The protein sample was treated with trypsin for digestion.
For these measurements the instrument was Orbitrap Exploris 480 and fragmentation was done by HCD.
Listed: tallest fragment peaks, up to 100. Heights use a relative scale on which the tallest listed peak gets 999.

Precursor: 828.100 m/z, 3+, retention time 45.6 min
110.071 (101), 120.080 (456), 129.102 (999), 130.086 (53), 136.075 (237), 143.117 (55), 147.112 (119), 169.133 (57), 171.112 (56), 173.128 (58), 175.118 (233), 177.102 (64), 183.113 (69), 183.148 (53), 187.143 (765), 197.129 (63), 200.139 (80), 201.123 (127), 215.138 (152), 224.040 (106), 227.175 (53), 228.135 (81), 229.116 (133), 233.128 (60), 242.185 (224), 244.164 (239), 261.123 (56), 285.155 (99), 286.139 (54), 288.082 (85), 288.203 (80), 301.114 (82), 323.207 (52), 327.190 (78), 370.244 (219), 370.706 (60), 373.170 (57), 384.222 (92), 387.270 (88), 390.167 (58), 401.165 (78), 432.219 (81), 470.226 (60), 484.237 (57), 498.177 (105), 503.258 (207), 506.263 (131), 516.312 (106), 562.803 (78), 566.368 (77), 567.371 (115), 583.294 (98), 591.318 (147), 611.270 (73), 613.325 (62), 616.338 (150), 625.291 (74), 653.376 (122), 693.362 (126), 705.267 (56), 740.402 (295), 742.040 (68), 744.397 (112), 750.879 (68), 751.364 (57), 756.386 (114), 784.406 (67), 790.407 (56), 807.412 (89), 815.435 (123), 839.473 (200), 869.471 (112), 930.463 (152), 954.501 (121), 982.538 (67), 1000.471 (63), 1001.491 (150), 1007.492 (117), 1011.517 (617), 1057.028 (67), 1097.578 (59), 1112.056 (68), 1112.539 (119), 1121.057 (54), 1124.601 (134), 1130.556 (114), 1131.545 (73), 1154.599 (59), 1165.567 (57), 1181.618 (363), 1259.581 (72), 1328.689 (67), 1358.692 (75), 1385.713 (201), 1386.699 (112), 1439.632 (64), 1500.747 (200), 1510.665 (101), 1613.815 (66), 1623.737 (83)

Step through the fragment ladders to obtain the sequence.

The precursor at m/z 828.100, charge 3+, has a neutral mass of 2481.278 Da.

y-ion ladder, read starting at the C-terminus, from H2O plus a proton (19.018):
y1 175.118: +156.100 = R
y2 288.203: +113.085 = L/I
y3 387.270: +99.067 = V
y4 516.312: +129.042 = E
y5 653.376: +137.064 = H
y6 740.402: +87.026 = S
y7 839.473: +99.071 = V
y8 954.501: +115.028 = D
y9 1011.517: +57.016 = G
y10 1124.601: +113.084 = L/I
y11 1181.618: +57.017 = G
y12 1328.689: +147.071 = F
y13 1385.713: +57.024 = G
y14 1500.747: +115.034 = D
y15 1613.815: +113.068 = L/I
From the last y ion to the intact peptide (MH+): 868.47 = a stretch of undetermined residues

Start at 1.007 (a proton) and follow the b series from the N-terminus:
b2 242.185: +241.178 = maybe K + L/I; order not shown
b3 370.244: +128.059 = Q
b(n) 756.386: +386.142 = a stretch of undetermined residues
b(n) 869.471: +113.085 = L/I
b(n) 1097.578: +228.107 = maybe D + L/I, or E + V, or M + P; order not shown
b(n) 1154.599: +57.021 = G
b(n) 1358.692: +204.093 = maybe F + G; order not shown

These steps get as far as {241.178}Q{386.142}LLDGFGLGDVSHEVLR, leaving the gaps open. L stands for leucine or isoleucine, which have the same mass.

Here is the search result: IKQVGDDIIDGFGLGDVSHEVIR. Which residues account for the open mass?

IK accounts for the 241.178 gap (calc. 241.179).
VGDD accounts for the 386.142 gap (calc. 386.144).
Calculated mass 2481.286 Da; observed 2481.278 Da.

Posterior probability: 99%
Annotation:
1011.517  y9
120.080  F immonium
1181.618  y11
740.402  y6
175.118  y1
242.185  b2
370.244  b3
1385.713  y13
839.473  y7
1500.747  y14
591.318  y11++
1124.601  y10
229.116  DI internal
506.263  y9++
201.123  DI-CO internal
693.362  y13++
653.376  y5
954.501  y8
1112.539  y21-NH3++
1007.492  y19++
756.386  b7
869.471  b8
516.312  y4
110.071  H immonium
285.155  QVG internal
807.412  y15++
387.270  y3
288.082  GDD internal
228.135  QV internal
288.203  y2
200.139  QV-CO internal
401.165  GDDI internal
562.803  y10++
327.190  y5++
1358.692  b13
1112.056  y21-H2O++
750.879  y14++
1328.689  y12
1057.028  y20++
1613.815  y15
370.706  y6++
1097.578  b10
1154.599  b11
790.407  y22+++
171.112  GL internal
143.117  GL-CO internal
286.139  IDG internal
1121.057  y21++
227.175  II internal